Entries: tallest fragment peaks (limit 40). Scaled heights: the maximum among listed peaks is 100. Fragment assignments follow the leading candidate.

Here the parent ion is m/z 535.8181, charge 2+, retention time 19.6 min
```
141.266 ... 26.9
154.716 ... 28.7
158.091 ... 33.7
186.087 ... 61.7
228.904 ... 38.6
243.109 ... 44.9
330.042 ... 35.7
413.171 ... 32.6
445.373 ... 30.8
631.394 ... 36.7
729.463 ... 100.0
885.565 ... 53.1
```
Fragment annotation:
729.463 y7
885.565 y9
186.087 b2
243.109 b3
158.091 a2
Call: NAGVVSIGVVR
Confidence: very likely
Elemental formula: C46H83N15O14 | Monoisotopic mass: 1069.6244 Da | Explained intensity: 56% | Bond coverage: 3 of 10 | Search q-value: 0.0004 | Measured neutral mass: 1069.622 Da | Order taken from the database: N1-A2, V5-R11

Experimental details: Organism of origin: Eubacterium maltosivorans. Recorded for this sample: material: cells; medium: basal medium with 2.5 g/L peptone and 2.5 g/L yeast extract; time: late exponential phase. The digestion used trypsin. Mass spectrometer: Orbitrap Exploris 480. Fragmentation method: HCD.